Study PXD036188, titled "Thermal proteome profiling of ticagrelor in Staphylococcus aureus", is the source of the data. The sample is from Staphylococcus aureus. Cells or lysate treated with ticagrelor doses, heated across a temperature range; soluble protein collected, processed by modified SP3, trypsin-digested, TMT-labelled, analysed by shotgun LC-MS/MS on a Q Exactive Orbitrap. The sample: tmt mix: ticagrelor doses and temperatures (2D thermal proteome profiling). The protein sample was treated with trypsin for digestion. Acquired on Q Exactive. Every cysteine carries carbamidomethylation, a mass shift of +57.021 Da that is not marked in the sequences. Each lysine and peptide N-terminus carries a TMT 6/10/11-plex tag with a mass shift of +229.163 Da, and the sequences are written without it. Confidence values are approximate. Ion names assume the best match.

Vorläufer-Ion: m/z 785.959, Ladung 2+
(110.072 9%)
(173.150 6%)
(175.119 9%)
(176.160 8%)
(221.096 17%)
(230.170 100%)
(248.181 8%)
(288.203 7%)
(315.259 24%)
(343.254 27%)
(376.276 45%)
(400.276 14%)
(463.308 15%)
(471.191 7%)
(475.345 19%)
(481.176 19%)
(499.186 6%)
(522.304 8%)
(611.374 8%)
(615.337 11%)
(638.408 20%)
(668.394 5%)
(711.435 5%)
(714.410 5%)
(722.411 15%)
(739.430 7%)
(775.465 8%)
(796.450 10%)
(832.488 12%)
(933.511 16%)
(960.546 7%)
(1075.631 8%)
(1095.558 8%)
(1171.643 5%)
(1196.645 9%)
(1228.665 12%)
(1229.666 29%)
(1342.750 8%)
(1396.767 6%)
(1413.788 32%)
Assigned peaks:
376.276  y1 +K
475.345  y2 +V
638.408  y3 +Y
775.465  y4 +H
832.488  y5 +G
960.546  y7 +GA
1171.643  y9 +PN
1228.665  y10 +G
343.254  b1 +I
400.276  b2 +G
611.374  b4 +PN
668.394  b5 +G
739.430  b6 +A
796.450  b7 +G
933.511  b8 +H
722.411  b6-NH3
315.259  a1
711.435  a6
110.072  imm. H
230.170  intact tag
Peptide candidates:
  IGPNGAGHYVK (confidence 99%)
PTMs: only the fixed ones | Formula: C66[13C]8H117N17[15N]2O18 | Share of listed intensity explained: 62% | Backbone bonds with an ion: 9 of 10 | Protein: 6-phosphogluconate dehydrogenase, decarboxylating (gnd, Q931R3) | Protein positions: 172-182 | Species: Staphylococcus aureus | Measured neutral mass: 1569.903 Da | Termini: one end was not made by the enzyme